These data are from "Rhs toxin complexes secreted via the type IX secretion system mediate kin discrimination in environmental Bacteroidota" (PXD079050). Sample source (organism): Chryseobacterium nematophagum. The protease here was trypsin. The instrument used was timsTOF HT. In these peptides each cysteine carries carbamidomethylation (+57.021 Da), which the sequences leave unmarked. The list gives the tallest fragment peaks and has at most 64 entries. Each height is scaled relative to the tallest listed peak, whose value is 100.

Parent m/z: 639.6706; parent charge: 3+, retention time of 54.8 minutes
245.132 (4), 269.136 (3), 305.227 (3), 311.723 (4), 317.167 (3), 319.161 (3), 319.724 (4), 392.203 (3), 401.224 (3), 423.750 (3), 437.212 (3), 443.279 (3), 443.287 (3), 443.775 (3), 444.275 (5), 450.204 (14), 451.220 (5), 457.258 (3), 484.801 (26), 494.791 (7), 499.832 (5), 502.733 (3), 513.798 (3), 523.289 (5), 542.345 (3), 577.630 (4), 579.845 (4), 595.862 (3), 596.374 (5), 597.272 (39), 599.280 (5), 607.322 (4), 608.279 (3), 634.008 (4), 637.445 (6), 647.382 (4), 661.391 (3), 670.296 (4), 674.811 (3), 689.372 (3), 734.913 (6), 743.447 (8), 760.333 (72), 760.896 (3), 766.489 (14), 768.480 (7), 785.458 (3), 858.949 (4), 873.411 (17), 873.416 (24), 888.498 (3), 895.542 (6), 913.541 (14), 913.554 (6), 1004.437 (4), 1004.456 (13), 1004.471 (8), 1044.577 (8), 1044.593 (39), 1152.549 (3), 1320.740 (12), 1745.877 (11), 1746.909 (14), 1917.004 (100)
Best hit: GIKKPIEFMIYFMDGK
Reliability: 99%
Share of listed intensity explained: 62%
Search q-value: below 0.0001
From protein: Aminopeptidase N (D1632_13225, A0A3M7L965)
Organism: Chryseobacterium nematophagum
Residues the ladder does not order: G1-I2, K3-I6, D14-K16
Assignments: y3+ = 319.161, y4+ = 450.204, y5+ = 597.272, y6+ = 760.333, y7+ = 873.416, y7++ = 437.212, y8+ = 1004.456, y8++ = 502.733, y14+ = 1746.909, b6+ = 637.445, b7+ = 766.489, b8+ = 913.554, b9+ = 1044.593, b11+ = 1320.740, b8-H2O+ = 895.542, b9-H2O++ = 513.798, precursor-NH3+++ = 634.008, precursor+ = 1917.004, internal-MI = 245.132, internal-FMI = 392.203